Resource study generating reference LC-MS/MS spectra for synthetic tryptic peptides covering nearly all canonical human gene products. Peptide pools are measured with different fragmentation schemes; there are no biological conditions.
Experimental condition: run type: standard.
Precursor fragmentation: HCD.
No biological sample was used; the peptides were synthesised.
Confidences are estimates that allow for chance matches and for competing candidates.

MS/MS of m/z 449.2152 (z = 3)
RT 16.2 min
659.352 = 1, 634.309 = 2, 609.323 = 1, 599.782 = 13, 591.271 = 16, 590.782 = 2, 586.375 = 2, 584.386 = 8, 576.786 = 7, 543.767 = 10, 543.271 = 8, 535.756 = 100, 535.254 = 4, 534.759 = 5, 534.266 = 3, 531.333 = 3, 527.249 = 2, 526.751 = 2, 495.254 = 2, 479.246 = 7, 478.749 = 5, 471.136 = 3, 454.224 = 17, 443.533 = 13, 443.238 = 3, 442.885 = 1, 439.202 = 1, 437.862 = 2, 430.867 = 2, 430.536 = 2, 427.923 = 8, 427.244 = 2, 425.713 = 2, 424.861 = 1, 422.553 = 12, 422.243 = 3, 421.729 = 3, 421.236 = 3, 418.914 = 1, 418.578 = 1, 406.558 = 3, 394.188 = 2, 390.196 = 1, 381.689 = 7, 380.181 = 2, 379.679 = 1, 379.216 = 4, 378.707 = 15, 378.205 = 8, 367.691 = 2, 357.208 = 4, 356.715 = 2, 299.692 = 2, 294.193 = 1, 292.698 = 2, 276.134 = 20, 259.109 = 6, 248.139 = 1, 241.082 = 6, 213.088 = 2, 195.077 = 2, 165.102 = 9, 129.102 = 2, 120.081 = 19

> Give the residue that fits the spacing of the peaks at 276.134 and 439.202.
The residue mass of tyrosine (Y) is 163.063, which matches the gap of 163.068.

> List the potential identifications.
FQYGATSRQC[+57.0215]K, probability 98%

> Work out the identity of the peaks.
390.196 y6(2+) | 425.713 y7(2+) | 454.224 y8(2+) | 535.756 y9(2+) | 599.782 y10(2+) | 276.134 b2 | 439.202 b3 | 129.102 y1-H2O | 526.751 y9-H2O(2+) | 590.782 y10-H2O(2+) | 259.109 b2-NH3 | 248.139 a2 | 120.081 immonium F | 527.249 y9-H2O(2+) iso1